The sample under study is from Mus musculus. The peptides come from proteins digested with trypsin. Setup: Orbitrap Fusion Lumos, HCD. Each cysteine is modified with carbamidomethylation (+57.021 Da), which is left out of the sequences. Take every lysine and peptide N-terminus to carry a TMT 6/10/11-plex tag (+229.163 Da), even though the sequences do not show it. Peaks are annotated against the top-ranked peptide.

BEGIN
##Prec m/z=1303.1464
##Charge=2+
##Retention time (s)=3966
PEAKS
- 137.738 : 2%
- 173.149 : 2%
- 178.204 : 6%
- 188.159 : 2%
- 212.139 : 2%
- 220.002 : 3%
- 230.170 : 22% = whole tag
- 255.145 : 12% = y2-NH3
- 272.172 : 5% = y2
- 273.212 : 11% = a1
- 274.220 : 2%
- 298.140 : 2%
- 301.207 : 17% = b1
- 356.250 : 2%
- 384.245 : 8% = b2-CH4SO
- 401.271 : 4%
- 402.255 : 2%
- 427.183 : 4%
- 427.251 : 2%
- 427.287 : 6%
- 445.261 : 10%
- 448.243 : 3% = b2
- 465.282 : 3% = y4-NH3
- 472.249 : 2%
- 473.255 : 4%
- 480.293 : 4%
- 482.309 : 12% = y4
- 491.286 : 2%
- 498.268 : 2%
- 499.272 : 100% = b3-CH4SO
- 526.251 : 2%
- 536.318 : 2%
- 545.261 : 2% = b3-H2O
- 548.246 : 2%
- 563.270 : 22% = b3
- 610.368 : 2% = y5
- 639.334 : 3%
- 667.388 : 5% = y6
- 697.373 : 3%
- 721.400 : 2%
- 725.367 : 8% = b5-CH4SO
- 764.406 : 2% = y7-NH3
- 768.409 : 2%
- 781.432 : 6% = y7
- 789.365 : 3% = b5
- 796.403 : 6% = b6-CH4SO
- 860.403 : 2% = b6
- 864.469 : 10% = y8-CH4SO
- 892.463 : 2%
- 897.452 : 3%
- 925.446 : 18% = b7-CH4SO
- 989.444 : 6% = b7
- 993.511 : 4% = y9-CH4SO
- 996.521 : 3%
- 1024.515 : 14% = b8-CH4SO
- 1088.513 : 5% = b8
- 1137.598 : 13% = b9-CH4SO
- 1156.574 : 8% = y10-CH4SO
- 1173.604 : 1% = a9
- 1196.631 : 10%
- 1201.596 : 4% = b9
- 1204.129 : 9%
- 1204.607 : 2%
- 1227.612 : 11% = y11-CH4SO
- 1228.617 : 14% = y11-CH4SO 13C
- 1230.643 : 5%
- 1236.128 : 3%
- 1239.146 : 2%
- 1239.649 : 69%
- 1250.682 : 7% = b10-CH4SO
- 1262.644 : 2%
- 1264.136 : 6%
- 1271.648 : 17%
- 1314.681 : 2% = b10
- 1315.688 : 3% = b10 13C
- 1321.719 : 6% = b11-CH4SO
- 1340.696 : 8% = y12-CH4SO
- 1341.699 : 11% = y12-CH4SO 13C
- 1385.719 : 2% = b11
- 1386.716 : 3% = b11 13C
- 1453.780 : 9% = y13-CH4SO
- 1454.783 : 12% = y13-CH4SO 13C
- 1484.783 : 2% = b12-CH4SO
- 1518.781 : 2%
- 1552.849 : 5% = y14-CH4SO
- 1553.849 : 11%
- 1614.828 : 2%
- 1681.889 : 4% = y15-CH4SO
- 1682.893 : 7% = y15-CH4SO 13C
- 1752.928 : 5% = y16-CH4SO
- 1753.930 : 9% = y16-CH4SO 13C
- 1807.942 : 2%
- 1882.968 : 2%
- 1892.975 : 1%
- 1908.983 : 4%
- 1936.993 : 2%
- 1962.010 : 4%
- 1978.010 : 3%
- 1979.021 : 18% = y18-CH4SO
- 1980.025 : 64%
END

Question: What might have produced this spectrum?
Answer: AM[+15.9949]DPEAEVLLAYEM[+15.9949]NGQPLPR (prob. 99%)

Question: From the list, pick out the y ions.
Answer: y2, y4, y5, y6 and y7.

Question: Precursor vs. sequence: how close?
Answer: +0.6 ppm, based on a calculated m/z of 1303.1456.